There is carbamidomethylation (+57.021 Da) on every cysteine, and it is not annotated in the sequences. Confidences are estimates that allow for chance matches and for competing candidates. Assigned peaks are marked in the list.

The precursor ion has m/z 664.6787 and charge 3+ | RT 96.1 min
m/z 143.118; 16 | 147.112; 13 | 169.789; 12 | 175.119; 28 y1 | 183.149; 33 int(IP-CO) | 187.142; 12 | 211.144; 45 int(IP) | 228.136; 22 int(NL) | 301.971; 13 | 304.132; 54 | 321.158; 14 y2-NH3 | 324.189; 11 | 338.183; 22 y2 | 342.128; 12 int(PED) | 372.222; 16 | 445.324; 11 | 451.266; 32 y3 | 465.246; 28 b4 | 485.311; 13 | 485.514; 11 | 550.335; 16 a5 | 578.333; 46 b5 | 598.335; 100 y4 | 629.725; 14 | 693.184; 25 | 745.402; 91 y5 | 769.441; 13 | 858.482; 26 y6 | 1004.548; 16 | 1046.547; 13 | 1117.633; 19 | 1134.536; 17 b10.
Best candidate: VDIHIPEDTNLFFLYR (prob. 0.99)
Elemental formula: C94H138N22O26
Calculated mass: 1991.0153 Da
Mass error: -0.5 ppm
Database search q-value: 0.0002
From protein: Hexosyltransferase (B3GALNT1, Q0VCK6)
Position in protein: 279-294
Observed mass: 1991.014 Da

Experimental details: Species: Bos taurus. Frozen pituitary tissue was bead-homogenised and the protein extracted, then digested with the PreOmics iST kit. Label-free LC-MS/MS used an M-Class UPLC coupled to a Q Exactive HF-X in random order. Proteins were quantified with MaxQuant. Experimental condition: material: anterior pituitary; time: 21 weeks of age. Digestion enzyme: trypsin. Fragmentation = HCD.